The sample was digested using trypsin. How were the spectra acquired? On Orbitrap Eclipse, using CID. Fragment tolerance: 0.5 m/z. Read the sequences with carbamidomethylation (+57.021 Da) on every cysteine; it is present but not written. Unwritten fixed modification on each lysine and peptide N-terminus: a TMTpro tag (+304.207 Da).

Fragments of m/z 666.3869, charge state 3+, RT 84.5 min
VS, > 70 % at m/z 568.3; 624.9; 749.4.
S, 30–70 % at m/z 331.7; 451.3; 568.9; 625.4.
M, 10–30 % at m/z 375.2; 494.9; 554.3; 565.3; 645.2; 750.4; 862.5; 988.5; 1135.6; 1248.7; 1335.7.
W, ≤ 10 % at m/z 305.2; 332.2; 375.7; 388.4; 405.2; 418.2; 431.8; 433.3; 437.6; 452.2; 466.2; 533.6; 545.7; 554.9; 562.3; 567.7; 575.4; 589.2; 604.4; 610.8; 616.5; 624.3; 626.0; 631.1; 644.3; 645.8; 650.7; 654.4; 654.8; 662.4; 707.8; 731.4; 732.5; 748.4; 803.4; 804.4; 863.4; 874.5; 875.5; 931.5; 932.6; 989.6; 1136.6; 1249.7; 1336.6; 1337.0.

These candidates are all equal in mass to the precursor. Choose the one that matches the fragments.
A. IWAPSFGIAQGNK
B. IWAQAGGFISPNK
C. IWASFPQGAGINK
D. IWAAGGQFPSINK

Candidate B. Matched b and y ion counts: 7 for A, 19 for B, 6 for C and 12 for D.

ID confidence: firm
Peak assignments:
| m/z | ion |
|---|---|
| 624.9 | b9++ |
| 568.3 | b8++ |
| 749.4 | y4+ |
| 451.3 | y1+ |
| 331.7 | y3++ |
| 494.9 | b7++ |
| 375.2 | y4++ |
| 988.5 | b7+ |
| 750.4 | y4+ iso1 |
| 1135.6 | b8+ |
| 1248.7 | b9+ |
| 565.3 | y2+ |
| 1335.7 | b10+ |
| 862.5 | y5+ |
| 874.5 | b5+ |
| 662.4 | y3+ |
| 1136.6 | b8+ iso1 |
| 644.3 | y3-H2O+ |
| 803.4 | b4+ |
| 931.5 | b6+ |
| 1249.7 | b9+ iso1 |
| 431.8 | y5++ |
| 989.6 | b7+ iso1 |
| 562.3 | y8++ |
| 1336.6 | b10+ iso1 |
| 452.2 | y1+ iso1 |
| 418.2 | b1+ |
| 875.5 | b5+ iso1 |
| 604.4 | b2+ |
| 466.2 | b6++ |
| 863.4 | y5+ iso1 |
| 932.6 | b6+ iso1 |
| 732.5 | y4-NH3+ |
| 804.4 | b4+ iso1 |
| 433.3 | y1-H2O+ |
| 731.4 | y4-H2O+ |